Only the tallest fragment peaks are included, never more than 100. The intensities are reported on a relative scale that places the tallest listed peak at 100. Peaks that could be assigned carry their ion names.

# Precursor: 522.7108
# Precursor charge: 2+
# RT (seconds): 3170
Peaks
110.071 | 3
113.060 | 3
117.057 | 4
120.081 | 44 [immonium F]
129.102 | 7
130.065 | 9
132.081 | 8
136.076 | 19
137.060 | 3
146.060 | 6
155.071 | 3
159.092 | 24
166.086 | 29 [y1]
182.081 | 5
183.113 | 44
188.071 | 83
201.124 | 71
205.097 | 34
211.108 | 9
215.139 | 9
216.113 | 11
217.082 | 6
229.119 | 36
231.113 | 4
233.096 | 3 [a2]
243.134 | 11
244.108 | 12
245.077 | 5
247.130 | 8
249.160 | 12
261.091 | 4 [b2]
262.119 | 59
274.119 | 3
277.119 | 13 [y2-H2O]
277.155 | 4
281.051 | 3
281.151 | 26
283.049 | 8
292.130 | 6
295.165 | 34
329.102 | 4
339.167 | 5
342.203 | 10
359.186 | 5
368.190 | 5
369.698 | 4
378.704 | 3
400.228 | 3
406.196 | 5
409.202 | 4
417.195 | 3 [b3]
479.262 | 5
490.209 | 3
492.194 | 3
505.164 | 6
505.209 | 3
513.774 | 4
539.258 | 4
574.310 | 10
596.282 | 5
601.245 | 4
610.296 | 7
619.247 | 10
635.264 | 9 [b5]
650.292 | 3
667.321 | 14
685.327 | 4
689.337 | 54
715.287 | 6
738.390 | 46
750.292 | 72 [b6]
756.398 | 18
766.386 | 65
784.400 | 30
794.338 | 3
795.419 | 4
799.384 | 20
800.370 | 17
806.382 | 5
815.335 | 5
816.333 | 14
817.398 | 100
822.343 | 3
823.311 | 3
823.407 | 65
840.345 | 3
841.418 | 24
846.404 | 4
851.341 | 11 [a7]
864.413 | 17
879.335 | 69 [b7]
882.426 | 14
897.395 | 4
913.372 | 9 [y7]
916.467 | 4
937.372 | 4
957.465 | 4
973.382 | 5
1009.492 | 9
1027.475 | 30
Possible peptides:
1) MERSMDEF [99%]
Mods: none
Calculated mass: 1043.4052 Da
Precursor mass error: +1.8 ppm
Backbone bonds with an ion: 6 of 7
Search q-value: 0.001
Taxon: Homo sapiens
Residues the ladder does not order: S4-M5
Further peaks fit a co-eluting peptide: EVQDRGVGW [z=2] - 205.097 y1, 229.119 b2, 262.119 y2, 574.310 y5, 685.327 b6, 689.337 y6, 784.400 b7, 817.398 y7, 841.418 b8, 916.467 y8

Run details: The analysed material came from Homo sapiens. Recorded for this sample: material: primary tumor tissue (large intestine); clinical group: colorectal adenocarcinoma; extract: HLA class I peptides (W6/32 immunoprecipitation). The experiment did not involve protease digestion of the sample. Mass spectrometer used: Orbitrap Ascend.